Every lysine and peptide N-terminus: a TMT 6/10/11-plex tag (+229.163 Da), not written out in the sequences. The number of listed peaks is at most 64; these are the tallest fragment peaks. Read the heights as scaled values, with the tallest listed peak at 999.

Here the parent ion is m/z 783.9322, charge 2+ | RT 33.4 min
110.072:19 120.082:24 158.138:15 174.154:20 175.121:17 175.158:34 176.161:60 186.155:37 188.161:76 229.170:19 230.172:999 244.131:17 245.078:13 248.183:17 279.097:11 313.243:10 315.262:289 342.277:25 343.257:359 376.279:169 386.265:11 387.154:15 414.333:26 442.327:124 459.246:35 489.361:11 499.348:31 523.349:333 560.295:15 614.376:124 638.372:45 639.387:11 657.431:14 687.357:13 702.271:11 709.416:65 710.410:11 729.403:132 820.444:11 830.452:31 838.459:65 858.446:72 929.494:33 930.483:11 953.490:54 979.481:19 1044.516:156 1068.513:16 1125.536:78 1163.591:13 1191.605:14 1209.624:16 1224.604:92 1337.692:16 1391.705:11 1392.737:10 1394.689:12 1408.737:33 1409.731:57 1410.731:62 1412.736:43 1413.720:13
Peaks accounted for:
230.17 whole tag
343.26 b1+
523.35 y2+
315.26 a1+
376.28 y1+
1044.52 b8+
729.40 b5+
614.38 b4+
442.33 b2+
1224.60 y9+
1125.54 y8+
858.45 b6+
709.42 y4+
838.46 y5+
953.49 y6+
638.37 y3+
929.49 b7+
499.35 b3+
830.45 a6+
414.33 a2+
120.08 immonium F
1068.51 y7+
387.15 internal-VGDD
245.08 internal-DE
820.44 y5-H2O+
Putative IDs:
1. IVGDDEADFK: secure, 99%
Error: +9.9 ppm; Bonds covered: 9 of 9; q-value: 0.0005; Precursor neutral mass: 1565.850 Da

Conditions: The enzyme used for digestion was trypsin. Fragmentation: HCD.